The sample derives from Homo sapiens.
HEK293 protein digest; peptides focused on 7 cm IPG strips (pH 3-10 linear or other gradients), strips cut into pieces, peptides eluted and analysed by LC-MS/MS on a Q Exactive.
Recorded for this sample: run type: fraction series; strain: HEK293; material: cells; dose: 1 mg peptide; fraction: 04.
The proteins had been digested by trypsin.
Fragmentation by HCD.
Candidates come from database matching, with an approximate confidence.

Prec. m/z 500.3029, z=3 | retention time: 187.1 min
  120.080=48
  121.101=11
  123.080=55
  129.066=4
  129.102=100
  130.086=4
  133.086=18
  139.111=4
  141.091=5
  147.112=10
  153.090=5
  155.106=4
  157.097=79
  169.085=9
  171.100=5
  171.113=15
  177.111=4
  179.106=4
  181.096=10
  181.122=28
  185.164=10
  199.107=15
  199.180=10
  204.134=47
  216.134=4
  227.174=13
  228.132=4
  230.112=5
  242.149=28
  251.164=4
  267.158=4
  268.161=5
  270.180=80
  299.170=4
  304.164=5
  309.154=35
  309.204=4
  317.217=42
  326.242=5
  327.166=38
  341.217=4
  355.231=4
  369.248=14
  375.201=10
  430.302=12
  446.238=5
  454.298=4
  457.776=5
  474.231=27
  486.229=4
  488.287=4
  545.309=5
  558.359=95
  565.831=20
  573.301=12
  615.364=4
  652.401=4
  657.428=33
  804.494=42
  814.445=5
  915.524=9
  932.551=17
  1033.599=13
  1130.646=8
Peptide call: [Carbamyl]-LLVPTQFVGAIIGK 0.50; else [Carbamyl]-ILVPTQFVGAIIGK 0.50
The sequence fits with Ile and with Leu.
Fragment annotation, assuming the first:
  120.080=48 (Imm-F)
  121.101=11 (?)
  123.080=55 (?)
  129.066=4 (GA internal)
  129.102=100 (a1+)
  130.086=4 (y1-NH3+)
  133.086=18 (?)
  139.111=4 (?)
  141.091=5 (?)
  147.112=10 (y1+)
  153.090=5 (?)
  155.106=4 (?)
  157.097=79 (b1+)
  169.085=9 (?)
  171.100=5 (?)
  171.113=15 (IG internal)
  177.111=4 (?)
  179.106=4 (?)
  181.096=10 (PT-H2O internal)
  181.122=28 (?)
  185.164=10 (?)
  199.107=15 (PT internal)
  199.180=10 (II-CO internal)
  204.134=47 (y2+)
  216.134=4 (?)
  227.174=13 (II internal)
  228.132=4 (VGA internal)
  230.112=5 (TQ internal)
  242.149=28 (GAI internal)
  251.164=4 (?)
  267.158=4 (?)
  268.161=5 (?)
  270.180=80 (b2+)
  299.170=4 (?)
  304.164=5 (FVG internal)
  309.154=35 (PTQ-H2O internal)
  309.204=4 (?)
  317.217=42 (y3+)
  326.242=5 (?)
  327.166=38 (PTQ internal)
  341.217=4 (VGAI internal)
  355.231=4 (GAII internal)
  369.248=14 (b3+)
  375.201=10 (QFV internal)
  430.302=12 (y4+)
  446.238=5 (?)
  454.298=4 (?)
  457.776=5 (?)
  474.231=27 (PTQF internal)
  486.229=4 (?)
  488.287=4 (?)
  545.309=5 (?)
  558.359=95 (y6+)
  565.831=20 (y11++)
  573.301=12 (PTQFV internal)
  615.364=4 (y12++)
  652.401=4 (?)
  657.428=33 (y7+)
  804.494=42 (y8+)
  814.445=5 (?)
  915.524=9 (y9-NH3+)
  932.551=17 (y9+)
  1033.599=13 (y10+)
  1130.646=8 (y11+)